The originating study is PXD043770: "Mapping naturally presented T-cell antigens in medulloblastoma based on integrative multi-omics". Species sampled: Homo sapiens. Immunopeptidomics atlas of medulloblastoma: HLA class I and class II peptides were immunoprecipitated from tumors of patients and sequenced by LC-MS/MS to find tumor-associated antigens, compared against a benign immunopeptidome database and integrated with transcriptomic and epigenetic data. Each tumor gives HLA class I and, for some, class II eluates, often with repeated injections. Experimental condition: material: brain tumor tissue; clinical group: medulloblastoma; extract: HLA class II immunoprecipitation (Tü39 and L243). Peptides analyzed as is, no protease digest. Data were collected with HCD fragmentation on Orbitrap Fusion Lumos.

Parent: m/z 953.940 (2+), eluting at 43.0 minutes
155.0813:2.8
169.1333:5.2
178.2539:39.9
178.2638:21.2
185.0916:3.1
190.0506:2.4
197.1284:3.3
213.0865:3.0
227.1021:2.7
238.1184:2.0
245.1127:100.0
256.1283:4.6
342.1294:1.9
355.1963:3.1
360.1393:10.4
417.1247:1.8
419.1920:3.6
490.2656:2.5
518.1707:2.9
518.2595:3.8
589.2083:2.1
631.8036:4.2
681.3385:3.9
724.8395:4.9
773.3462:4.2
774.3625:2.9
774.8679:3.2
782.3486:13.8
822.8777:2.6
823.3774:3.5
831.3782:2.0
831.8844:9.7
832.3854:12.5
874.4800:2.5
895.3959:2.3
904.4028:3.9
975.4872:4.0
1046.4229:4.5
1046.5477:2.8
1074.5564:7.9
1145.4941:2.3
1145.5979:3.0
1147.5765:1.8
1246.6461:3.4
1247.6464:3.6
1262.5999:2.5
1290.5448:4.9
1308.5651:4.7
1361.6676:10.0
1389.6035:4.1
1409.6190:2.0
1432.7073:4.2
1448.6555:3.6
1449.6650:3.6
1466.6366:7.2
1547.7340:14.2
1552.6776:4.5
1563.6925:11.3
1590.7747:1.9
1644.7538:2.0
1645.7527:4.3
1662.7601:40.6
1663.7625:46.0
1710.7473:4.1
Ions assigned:
245.1127 → y2
360.1393 → y3
1290.5448 → y12
1389.6035 → y13
1552.6776 → y14
1710.7473 → y16
904.4028 → y17²⁺
197.1284 → b2
355.1963 → b4
518.2595 → b5
874.4800 → b8
1074.5564 → b10
1145.5979 → b11
1246.6461 → b12
1361.6676 → b13
681.3385 → b13²⁺
1432.7073 → b14
1547.7340 → b15
774.3625 → b15²⁺
1662.7601 → b16
831.8844 → b16²⁺
227.1021 → y2-H2O
342.1294 → y3-H2O
895.3959 → y17-H2O²⁺
1644.7538 → b16-H2O
822.8777 → b16-H2O²⁺
823.3774 → b16-NH3²⁺
169.1333 → a2
490.2656 → a5
155.0813 → internal PG
185.0916 → internal DP-CO
213.0865 → internal DP
238.1184 → internal PGT-H2O
256.1283 → internal PGT
417.1247 → internal DADD
419.1920 → internal PGTY
774.8679 → b15²⁺ iso1
832.3854 → b16²⁺ iso1
1247.6464 → b12 iso1
1663.7625 → b16 iso1
First choice: VPGTYVTRAEATDADDPE
Estimated probability: 99%
Intensity explained: 70%
Bonds covered: 13 of 17
Source protein: Cadherin-15 (CDH15, P55291)
Protein positions: 166-183
Species: Homo sapiens
Measured neutral mass: 1905.865 Da
Order taken from the database: G3-T4, T7-R8, A9-E10, P17-E18